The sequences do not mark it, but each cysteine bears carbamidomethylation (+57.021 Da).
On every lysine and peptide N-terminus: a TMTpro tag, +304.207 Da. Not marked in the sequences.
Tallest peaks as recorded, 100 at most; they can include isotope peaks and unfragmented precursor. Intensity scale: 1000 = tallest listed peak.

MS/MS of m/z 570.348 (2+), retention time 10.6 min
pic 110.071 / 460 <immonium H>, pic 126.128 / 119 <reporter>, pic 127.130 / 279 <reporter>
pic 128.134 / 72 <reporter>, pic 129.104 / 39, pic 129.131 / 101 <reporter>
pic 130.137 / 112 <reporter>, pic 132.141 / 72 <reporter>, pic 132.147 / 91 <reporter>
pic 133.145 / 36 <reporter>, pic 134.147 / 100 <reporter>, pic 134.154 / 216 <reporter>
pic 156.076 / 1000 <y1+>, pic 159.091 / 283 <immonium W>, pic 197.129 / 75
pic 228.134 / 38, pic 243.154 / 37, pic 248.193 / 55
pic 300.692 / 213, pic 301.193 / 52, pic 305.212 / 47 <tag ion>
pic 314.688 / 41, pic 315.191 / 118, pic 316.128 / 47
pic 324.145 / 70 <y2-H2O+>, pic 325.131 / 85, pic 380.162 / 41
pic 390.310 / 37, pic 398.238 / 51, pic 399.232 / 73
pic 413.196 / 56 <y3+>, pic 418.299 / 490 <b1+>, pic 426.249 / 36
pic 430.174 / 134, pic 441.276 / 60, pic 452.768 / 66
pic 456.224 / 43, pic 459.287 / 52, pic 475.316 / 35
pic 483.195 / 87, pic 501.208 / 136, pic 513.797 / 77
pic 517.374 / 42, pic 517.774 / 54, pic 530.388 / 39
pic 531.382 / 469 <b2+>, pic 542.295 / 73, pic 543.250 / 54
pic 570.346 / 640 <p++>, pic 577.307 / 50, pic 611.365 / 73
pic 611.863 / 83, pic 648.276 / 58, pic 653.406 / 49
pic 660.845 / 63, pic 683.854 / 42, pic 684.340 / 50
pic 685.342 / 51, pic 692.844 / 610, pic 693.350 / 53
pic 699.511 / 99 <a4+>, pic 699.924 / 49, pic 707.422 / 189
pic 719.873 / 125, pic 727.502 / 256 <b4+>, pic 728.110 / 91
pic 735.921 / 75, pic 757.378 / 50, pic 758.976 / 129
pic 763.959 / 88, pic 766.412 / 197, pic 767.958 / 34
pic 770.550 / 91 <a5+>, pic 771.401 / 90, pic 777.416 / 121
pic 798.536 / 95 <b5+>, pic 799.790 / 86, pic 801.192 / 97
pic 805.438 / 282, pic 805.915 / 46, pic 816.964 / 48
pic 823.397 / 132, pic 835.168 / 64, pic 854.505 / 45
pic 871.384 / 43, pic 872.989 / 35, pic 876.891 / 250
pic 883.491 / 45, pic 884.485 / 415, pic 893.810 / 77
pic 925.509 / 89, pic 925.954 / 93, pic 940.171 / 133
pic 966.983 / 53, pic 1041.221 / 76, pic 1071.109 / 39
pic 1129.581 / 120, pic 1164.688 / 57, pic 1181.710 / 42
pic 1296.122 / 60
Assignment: ILPVAWH
Confidence: good, 90%
Could also be: n/a
Molecular formula: C50[13C]7H87N11[15N]2O11; Intensity explained: 43%; Bonds covered: 5 of 6; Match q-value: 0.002; Source protein: Lactadherin (MFGE8, Q08431); Precursor neutral mass: 1138.681 Da; Order not shown by the fragments: P3-V4

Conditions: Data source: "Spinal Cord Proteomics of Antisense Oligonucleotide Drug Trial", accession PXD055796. The sample was obtained from Homo sapiens. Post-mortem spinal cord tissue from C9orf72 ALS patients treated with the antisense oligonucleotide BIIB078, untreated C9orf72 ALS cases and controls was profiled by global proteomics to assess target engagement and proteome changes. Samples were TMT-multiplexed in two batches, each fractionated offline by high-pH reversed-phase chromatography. Digestion enzyme: trypsin. The mass spectrometer used was Orbitrap Astral, with HCD as the fragmentation method.